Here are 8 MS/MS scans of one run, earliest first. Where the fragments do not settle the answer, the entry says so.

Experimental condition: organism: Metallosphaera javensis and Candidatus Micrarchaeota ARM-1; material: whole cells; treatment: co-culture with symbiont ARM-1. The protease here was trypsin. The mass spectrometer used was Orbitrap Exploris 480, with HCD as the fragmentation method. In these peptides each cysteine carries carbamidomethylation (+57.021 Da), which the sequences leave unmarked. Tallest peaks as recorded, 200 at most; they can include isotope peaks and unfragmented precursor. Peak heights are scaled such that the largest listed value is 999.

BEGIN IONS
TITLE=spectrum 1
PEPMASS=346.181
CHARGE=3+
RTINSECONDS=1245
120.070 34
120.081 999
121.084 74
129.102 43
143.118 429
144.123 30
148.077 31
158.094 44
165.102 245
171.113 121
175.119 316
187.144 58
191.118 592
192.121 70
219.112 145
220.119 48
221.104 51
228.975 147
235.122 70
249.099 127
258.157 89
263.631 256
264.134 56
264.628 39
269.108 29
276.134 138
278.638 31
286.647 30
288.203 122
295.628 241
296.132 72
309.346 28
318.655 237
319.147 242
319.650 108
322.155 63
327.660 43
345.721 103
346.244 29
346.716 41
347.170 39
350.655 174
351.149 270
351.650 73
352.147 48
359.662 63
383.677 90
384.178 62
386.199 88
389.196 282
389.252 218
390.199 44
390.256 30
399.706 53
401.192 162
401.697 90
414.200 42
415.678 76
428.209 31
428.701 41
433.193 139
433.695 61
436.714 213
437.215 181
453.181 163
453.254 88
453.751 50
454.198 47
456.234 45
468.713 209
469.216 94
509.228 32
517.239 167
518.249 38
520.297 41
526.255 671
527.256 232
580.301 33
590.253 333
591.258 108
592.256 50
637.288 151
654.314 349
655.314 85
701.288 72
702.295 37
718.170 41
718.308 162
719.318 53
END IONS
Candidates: unknown

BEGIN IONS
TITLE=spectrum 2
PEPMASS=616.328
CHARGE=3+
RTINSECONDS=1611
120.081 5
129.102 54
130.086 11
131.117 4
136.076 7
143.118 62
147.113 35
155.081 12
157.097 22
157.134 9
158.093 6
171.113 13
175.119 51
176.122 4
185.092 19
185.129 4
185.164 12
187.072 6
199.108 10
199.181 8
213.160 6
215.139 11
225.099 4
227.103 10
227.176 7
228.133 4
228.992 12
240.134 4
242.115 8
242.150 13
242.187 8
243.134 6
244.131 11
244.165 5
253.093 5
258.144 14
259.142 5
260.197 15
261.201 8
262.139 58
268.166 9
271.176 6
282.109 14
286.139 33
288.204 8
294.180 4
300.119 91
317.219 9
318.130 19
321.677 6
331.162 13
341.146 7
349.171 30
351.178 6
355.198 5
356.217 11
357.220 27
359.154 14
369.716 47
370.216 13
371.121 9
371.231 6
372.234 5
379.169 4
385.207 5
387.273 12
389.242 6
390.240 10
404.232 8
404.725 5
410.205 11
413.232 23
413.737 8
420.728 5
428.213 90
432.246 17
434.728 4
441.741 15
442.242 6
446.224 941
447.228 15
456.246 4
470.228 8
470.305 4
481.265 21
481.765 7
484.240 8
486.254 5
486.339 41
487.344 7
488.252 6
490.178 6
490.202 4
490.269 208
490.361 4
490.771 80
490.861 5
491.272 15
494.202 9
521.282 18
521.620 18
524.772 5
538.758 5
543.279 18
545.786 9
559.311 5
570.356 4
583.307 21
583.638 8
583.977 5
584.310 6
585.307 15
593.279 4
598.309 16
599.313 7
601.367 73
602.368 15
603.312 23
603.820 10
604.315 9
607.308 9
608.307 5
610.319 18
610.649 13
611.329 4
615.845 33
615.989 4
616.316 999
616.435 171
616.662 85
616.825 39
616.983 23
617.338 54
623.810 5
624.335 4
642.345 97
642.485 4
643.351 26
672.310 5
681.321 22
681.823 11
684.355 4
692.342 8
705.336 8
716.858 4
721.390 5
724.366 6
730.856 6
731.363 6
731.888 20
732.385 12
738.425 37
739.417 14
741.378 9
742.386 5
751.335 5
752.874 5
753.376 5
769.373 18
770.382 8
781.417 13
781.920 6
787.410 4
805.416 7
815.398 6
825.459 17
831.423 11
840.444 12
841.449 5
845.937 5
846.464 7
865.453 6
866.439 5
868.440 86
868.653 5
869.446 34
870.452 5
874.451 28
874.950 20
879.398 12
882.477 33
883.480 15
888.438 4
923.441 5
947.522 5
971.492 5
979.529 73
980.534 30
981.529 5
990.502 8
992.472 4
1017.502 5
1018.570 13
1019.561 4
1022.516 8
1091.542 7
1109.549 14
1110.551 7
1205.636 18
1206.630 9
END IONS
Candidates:
1) VGEVK[Methyl]DPEPGSHDVVIR, tentative
2) VGEVKD[Methyl]PEPGSHDVVIR, speculative
Same sequence; the site is what is uncertain.
Matched peaks (best match): 129.102 (a(2)), 157.097 (b(2)), 158.093 (y(1)-NH3), 175.119 (y(1)), 176.122 (y(1) isotope), 242.115 (internal PGS), 258.144 (a(3)), 271.176 (y(2)-NH3), 286.139 (b(3)), 288.204 (y(2)), 321.677 (b(6)^2), 355.198 (internal K[Methyl]DP), 369.716 (y(6)^2), 370.216 (y(6)^2 isotope), 371.231 (internal EVK[Methyl]), 385.207 (b(4)), 387.273 (y(3)), 413.232 (y(7)^2), 413.737 (y(7)^2 isotope), 434.728 (b(8)^2), 441.741 (y(8)^2), 442.242 (y(8)^2 isotope), 481.265 (y(9)-H2O^2), 481.765 (y(9)-H2O^2 isotope), 484.240 (internal K[Methyl]DPE), 486.254 (internal EVK[Methyl]D), 486.339 (y(4)), 487.344 (y(4) isotope), 490.269 (y(9)^2), 490.771 (y(9)^2 isotope), 491.272 (y(9)^2 2nd isotope), 494.202 (internal PGSHD), 521.282 (y(14)^3), 521.620 (y(14)^3 isotope), 545.786 (y(10)-H2O^2), 583.307 (y(16)^3), 583.638 (y(16)^3 isotope), 583.977 (y(16)^3 2nd isotope), 584.310 (y(16)^3 3rd isotope), 601.367 (y(5)), 602.368 (y(5) isotope), 603.312 (y(11)^2), 610.319 (parent-H2O^3), 610.649 (parent-H2O^3 isotope), 623.810 (b(12)^2), 624.335 (b(6)-H2O), 642.345 (b(6)), 643.351 (b(6) isotope), 672.310 (b(13)-H2O^2), 681.321 (b(13)^2), 681.823 (b(13)^2 isotope), 721.390 (b(7)-H2O), 730.856 (b(14)^2), 731.363 (b(14)^2 isotope), 731.888 (y(13)^2), 732.385 (y(13)^2 isotope), 738.425 (y(6)), 781.417 (y(14)^2), 781.920 (y(14)^2 isotope), 825.459 (y(7)), 840.444 (a(8)), 841.449 (a(8) isotope), 845.937 (y(15)^2), 865.453 (y(8)-NH3), 868.440 (b(8)), 869.446 (b(8) isotope), 870.452 (b(8) 2nd isotope), 874.451 (y(16)^2), 874.950 (y(16)^2 isotope), 882.477 (y(8)), 883.480 (y(8) isotope), 979.529 (y(9)), 980.534 (y(9) isotope), 981.529 (y(9) 2nd isotope), 1022.516 (b(10)), 1091.542 (b(11)-H2O), 1109.549 (b(11)), 1110.551 (b(11) isotope), 1205.636 (y(11)), 1206.630 (y(11) isotope)

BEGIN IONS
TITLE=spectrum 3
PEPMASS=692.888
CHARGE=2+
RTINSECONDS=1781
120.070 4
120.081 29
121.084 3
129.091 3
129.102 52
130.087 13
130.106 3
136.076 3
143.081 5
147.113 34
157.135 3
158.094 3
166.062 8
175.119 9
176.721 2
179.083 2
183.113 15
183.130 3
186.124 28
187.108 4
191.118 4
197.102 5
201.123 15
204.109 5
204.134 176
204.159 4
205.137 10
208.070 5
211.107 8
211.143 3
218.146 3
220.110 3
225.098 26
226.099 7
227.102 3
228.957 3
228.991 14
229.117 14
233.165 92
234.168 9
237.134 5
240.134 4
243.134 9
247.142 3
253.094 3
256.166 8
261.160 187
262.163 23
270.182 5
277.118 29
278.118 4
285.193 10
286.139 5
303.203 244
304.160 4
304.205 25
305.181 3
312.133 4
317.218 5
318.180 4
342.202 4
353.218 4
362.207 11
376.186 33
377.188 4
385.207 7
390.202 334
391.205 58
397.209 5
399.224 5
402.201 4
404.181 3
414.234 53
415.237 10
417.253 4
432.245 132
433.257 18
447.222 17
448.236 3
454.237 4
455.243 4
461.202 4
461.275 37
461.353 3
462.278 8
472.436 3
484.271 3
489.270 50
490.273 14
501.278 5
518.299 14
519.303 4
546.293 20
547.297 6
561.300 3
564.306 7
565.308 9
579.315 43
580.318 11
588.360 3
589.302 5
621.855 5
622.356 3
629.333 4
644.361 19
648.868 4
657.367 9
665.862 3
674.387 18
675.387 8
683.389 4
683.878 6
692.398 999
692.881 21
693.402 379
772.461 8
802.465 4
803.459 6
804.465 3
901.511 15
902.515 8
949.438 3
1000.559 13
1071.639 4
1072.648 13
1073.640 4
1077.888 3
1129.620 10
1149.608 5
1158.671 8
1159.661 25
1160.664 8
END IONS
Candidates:
1) AALEVEKPEISAK, good
PTMs: none
Chemical formula: C61H105N15O21
Bond coverage: 10 of 12
Matched peaks: 129.102 (y(1)-H2O), 130.087 (y(1)-NH3), 130.106 (y(1)-H2O isotope), 143.081 (b(2)), 147.113 (y(1)), 201.123 (y(2)-NH3), 218.146 (y(2)), 256.166 (b(3)), 305.181 (y(3)), 362.207 (b(7)-H2O^2), 385.207 (b(4)), 484.271 (b(5)), 565.308 (y(10)^2), 621.855 (y(11)^2), 622.356 (y(11)^2 isotope), 644.361 (y(6)), 657.367 (y(12)^2), 683.878 (parent-H2O^2), 772.461 (y(7)), 901.511 (y(8)), 902.515 (y(8) isotope), 1000.559 (y(9)), 1129.620 (y(10)), 1149.608 (b(11)-H2O)

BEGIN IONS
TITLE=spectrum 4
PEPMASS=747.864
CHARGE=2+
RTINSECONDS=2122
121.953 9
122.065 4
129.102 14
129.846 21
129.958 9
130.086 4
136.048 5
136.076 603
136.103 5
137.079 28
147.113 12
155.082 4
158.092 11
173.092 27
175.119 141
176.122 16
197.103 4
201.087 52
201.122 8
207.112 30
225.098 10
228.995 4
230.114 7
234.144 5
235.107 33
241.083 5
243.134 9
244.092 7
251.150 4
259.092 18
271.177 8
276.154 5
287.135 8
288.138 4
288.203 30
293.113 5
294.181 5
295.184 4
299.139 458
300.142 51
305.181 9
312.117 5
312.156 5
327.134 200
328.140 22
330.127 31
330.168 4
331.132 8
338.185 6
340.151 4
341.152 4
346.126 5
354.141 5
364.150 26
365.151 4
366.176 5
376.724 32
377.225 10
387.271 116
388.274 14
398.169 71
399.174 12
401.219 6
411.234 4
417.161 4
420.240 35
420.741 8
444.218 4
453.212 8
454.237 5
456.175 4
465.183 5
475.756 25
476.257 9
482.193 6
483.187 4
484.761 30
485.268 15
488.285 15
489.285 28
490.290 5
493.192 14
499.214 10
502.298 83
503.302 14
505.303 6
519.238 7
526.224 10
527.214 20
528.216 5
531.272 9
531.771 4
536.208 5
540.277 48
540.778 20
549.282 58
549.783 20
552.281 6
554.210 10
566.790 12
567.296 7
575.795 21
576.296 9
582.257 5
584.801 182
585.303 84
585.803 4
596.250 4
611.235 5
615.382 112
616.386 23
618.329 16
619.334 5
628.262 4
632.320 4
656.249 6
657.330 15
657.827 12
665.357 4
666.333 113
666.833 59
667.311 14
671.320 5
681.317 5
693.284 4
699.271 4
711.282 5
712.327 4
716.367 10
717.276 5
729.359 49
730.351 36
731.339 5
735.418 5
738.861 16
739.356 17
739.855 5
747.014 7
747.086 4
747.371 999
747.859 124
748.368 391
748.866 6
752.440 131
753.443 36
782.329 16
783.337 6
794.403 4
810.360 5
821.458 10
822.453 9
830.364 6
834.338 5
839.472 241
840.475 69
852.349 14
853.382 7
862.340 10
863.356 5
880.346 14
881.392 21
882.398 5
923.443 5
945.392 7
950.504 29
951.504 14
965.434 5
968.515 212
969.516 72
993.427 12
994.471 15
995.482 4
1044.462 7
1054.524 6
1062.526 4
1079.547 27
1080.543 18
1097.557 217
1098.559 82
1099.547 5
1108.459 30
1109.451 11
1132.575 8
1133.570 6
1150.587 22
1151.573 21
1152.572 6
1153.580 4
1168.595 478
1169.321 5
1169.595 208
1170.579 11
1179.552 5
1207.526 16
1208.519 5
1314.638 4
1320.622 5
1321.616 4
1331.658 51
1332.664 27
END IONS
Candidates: unassigned

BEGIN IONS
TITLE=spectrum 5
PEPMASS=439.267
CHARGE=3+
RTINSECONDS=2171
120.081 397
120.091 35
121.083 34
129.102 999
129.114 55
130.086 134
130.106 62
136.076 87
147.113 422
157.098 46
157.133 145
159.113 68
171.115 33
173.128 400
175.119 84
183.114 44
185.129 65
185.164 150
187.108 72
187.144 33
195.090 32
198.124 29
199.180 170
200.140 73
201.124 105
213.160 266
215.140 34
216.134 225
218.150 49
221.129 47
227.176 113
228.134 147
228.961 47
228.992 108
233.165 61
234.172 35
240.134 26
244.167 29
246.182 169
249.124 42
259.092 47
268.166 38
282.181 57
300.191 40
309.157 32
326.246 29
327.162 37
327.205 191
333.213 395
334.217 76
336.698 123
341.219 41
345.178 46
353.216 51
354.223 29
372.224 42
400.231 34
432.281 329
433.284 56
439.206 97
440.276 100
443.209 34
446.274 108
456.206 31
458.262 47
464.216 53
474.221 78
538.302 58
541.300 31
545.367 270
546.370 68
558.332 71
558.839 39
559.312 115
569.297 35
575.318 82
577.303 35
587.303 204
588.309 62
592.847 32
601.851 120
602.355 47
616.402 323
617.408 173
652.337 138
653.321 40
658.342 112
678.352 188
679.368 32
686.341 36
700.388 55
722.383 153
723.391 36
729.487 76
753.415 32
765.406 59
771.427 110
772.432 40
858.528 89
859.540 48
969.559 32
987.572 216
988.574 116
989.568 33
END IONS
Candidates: unknown

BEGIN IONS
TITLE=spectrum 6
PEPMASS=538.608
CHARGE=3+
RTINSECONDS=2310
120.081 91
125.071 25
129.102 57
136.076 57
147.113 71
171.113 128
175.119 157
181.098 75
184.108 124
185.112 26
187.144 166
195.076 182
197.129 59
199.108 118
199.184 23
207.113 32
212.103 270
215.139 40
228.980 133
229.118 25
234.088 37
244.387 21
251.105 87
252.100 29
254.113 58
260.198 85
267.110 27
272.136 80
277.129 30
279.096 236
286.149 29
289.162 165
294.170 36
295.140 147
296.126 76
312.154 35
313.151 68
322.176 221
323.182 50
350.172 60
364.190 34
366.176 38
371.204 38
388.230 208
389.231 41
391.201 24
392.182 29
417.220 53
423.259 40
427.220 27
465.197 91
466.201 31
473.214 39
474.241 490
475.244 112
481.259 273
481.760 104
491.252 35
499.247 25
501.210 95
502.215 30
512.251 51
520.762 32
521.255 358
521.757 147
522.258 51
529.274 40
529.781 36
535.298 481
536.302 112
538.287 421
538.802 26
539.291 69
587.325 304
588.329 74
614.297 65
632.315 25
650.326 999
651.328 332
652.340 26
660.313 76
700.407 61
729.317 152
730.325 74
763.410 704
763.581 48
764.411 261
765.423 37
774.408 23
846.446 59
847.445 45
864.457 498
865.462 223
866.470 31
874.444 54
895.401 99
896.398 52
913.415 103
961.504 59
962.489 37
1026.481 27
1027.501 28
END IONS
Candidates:
1) AYEHIDPSLLGNQR with an M+1 precursor, firm
PTMs: none
Chemical formula: C70H109N21O23
Bond coverage: 8 of 13
Matched peaks: 136.076 (imm. Y), 175.119 (y(1)), 207.113 (a(2)), 251.105 (b(4)^2), 286.149 (y(2)-NH3), 294.170 (y(5)^2), 366.176 (internal HID), 417.220 (y(3)), 473.214 (a(4)), 474.241 (y(4)), 475.244 (y(4) isotope), 491.252 (y(9)-H2O^2), 501.210 (b(4)), 502.215 (b(4) isotope), 587.325 (y(5)), 588.329 (y(5) isotope), 614.297 (b(5)), 700.407 (y(6)), 729.317 (b(6)), 730.325 (b(6) isotope), 895.401 (b(8)-H2O), 896.398 (b(8)-H2O isotope), 913.415 (b(8)), 1026.481 (b(9))

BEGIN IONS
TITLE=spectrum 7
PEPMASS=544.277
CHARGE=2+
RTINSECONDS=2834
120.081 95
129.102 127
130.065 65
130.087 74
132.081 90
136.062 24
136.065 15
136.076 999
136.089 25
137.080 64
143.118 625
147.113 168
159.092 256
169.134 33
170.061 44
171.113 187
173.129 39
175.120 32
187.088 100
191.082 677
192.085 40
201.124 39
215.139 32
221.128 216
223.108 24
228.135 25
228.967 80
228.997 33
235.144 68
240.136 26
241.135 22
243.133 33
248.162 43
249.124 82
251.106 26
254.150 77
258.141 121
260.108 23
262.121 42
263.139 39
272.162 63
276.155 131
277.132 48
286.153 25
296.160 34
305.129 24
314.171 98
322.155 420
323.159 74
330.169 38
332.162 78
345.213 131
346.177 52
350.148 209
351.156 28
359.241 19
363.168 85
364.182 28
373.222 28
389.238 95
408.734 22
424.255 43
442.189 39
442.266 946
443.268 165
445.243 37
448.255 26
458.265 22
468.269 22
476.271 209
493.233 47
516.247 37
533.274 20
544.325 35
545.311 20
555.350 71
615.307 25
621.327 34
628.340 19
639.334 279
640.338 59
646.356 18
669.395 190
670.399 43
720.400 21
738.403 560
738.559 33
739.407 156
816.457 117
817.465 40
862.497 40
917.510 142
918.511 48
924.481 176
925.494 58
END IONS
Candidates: none found

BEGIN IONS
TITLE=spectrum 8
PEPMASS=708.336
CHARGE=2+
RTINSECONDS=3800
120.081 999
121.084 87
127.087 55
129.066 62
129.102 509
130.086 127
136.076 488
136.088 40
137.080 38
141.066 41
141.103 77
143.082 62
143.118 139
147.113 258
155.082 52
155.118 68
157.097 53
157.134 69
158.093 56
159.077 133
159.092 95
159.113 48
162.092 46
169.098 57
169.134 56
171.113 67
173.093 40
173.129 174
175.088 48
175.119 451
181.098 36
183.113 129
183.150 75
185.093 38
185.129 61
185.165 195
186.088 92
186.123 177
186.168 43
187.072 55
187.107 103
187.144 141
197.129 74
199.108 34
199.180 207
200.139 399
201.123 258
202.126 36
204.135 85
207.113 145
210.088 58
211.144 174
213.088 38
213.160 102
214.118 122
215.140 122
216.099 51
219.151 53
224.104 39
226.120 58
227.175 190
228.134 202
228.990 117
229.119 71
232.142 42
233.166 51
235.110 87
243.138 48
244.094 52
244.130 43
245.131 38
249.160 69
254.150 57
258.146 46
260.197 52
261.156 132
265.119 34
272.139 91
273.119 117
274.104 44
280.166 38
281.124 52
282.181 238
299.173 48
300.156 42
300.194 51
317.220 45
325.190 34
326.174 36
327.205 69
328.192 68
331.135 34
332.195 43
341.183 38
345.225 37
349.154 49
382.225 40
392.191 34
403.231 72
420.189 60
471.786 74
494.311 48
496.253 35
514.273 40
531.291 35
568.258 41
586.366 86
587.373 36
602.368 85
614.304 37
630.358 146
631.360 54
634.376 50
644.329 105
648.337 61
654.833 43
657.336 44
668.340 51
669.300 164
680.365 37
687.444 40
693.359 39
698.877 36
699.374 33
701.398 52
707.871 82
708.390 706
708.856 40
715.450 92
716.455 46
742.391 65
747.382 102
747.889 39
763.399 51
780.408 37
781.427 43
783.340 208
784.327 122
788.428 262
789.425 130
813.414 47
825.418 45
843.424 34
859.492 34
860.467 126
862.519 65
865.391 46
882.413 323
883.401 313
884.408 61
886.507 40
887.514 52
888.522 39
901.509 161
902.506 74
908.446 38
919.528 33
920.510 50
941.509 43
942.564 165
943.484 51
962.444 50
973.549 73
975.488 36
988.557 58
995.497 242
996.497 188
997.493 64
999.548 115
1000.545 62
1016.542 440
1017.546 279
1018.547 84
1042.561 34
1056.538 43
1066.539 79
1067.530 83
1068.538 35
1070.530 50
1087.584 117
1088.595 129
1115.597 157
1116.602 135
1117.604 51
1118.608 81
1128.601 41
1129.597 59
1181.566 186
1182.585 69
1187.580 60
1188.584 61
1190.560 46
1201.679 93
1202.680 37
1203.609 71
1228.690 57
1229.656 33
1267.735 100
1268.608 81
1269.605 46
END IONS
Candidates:
1) FSN[Deamidated]AIVNTFMDR, fair
2) FSNAIVN[Deamidated]TFMDR, speculative
Same sequence; the site is what is uncertain.
Matched peaks (best match): 120.081 (imm. F), 121.084 (imm. F isotope), 158.093 (y(1)-NH3), 175.119 (y(1)), 207.113 (a(2)), 235.110 (b(2)), 272.139 (y(2)-H2O), 273.119 (y(2)-NH3), 274.104 (internal SN[Deamidated]A), 300.156 (internal N[Deamidated]AI), 327.205 (internal IVN), 568.258 (y(4)), 669.300 (y(5)), 747.382 (b(7)), 783.340 (y(6)), 865.391 (y(7)-NH3), 882.413 (y(7)), 995.497 (b(9)), 996.497 (b(9) isotope), 997.493 (b(9) 2nd isotope), 1066.539 (y(9)), 1181.566 (y(10)), 1268.608 (y(11)), 1269.605 (y(11) isotope)